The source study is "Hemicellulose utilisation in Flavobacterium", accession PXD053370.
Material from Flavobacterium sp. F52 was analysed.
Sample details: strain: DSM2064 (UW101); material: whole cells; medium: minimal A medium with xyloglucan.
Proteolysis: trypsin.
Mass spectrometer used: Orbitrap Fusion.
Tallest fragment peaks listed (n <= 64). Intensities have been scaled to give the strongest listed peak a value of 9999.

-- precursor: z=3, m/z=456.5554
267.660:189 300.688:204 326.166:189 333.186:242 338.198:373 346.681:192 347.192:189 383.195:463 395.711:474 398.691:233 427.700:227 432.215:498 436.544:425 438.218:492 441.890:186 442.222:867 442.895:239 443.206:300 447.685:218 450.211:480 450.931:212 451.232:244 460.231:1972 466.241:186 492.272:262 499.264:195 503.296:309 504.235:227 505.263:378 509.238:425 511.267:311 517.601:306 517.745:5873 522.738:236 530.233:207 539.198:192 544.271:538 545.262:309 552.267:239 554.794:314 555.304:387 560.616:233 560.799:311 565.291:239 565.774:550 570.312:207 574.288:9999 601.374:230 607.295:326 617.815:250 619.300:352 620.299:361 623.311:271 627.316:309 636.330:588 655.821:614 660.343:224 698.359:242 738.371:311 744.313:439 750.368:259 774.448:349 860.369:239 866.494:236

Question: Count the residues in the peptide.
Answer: The peptide is 11 residues long.

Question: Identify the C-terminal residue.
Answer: R, that is, arginine.

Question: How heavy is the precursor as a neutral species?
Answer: The m/z less the proton mass (1.00728), all multiplied by 3, is 1366.644 Da.

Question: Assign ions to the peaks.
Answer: 338.198 is y5 2+ | 383.195 is y9 3+ | 395.711 is y6 2+ | 451.232 is y7-H2O 2+ | 460.231 is y7 2+ | 517.745 is y8 2+ | 565.774 is y9-NH3 2+ | 574.288 is y9 2+ | 655.821 is y10 2+

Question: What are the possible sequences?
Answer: {"GYLDEDRDTKR": "99%"}